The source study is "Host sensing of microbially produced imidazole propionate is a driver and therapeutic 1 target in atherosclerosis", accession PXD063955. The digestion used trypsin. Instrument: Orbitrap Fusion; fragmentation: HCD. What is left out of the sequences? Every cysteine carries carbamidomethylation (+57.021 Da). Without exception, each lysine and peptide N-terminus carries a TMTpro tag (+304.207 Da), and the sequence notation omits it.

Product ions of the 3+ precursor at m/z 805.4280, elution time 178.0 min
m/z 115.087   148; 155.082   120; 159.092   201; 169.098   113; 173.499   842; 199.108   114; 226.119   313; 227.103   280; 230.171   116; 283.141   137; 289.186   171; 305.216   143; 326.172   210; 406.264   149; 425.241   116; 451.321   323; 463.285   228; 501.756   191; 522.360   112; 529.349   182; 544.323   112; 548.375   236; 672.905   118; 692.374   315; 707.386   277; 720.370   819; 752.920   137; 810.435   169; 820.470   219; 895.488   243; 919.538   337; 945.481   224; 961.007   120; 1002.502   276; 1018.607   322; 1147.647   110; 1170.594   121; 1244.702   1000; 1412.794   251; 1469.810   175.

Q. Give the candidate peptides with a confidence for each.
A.
- TGPCPQGPAPEVVIYQQLR, probability 90%

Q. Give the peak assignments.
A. [(544.32, "y_4"), (707.39, "y_5 +Y"), (820.47, "y_6 +I"), (919.54, "y_7 +V"), (1018.61, "y_8 +V"), (1147.65, "y_9 +E"), (1244.70, "y_10 +P"), (1412.79, "y_12 +PA"), (1469.81, "y_13 +G"), (406.26, "b_1 +T"), (463.29, "b_2 +G"), (720.37, "b_4 +PC"), (945.48, "b_6 +PQ"), (1002.50, "b_7 +G"), (1170.59, "b_9 +PA"), (692.37, "a_4"), (155.08, "int. GP"), (169.10, "int. PA"), (199.11, "int. PE-CO"), (226.12, "int. PQ"), (227.10, "int. PE"), (283.14, "int. PQG"), (326.17, "int. PEV"), (425.24, "int. PEVV"), (305.22, "cleaved tag")]

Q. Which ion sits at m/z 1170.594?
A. The annotation at m/z 1170.594 is b_9, which stands for the first 9 residues (TGPCPQGPA), charge 1+.

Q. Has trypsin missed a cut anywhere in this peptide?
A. Missed sites: 0.